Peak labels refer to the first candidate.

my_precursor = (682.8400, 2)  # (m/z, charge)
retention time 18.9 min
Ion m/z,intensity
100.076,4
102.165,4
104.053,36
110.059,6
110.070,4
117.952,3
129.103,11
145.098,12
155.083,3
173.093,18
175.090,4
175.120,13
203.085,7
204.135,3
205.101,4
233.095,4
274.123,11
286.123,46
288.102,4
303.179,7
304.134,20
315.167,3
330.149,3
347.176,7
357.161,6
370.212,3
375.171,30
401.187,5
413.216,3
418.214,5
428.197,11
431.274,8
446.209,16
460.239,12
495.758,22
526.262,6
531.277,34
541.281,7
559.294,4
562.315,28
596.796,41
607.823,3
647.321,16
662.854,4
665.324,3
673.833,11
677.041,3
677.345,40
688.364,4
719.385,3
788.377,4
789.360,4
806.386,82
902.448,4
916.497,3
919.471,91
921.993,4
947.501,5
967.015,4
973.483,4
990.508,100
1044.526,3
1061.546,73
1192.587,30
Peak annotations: {"y1": 175.120, "y2": 303.179, "y3": 431.274, "y4": 562.315, "y5": 677.345, "y6": 806.386, "y7": 919.471, "y7++": 460.239, "y8": 990.508, "y8++": 495.758, "y9": 1061.546, "y9++": 531.277, "y10": 1192.587, "y10++": 596.796, "y11++": 647.321, "b2": 173.093, "b3": 304.134, "b4": 375.171, "b5": 446.209, "b6": 559.294, "y6-H2O": 788.377, "y6-NH3": 789.360, "y7-NH3": 902.448, "y8-NH3": 973.483, "y9-NH3": 1044.526, "b2-H2O": 155.083, "b3-H2O": 286.123, "b4-H2O": 357.161, "b5-H2O": 428.197, "b6-H2O": 541.281, "a2": 145.098, "a4": 347.176, "a5": 418.214, "p-H2O++": 673.833, "int MA-CO": 175.090, "int MA": 203.085, "int TM-CO": 205.101, "int TM": 233.095, "int MAA": 274.123, "imm M": 104.053}
Proposed peptides:
- ATMAALEDMKQR (prob. 0.99)
Chemical formula: C55H97N17O19S2
Calculated mass: 1363.6588 Da
Matched intensity: 90%
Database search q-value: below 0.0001
Taxon: Nitratidesulfovibrio vulgaris
Observed mass: 1363.665 Da
Stretches of unproven order: none

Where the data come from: Species listed for the study: Nitratidesulfovibrio vulgaris str. Hildenborough and Methanococcus maripaludis S2. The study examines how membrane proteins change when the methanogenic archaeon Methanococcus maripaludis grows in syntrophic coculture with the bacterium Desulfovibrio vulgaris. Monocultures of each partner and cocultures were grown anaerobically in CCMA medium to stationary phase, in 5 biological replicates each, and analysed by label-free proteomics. The sample: material: whole cells; medium: CCMA medium, anaerobic, 37 °C; time: stationary phase. Peptides were produced with trypsin as the protease. Peptides were fragmented with HCD and the spectra were recorded on Orbitrap Exploris 480.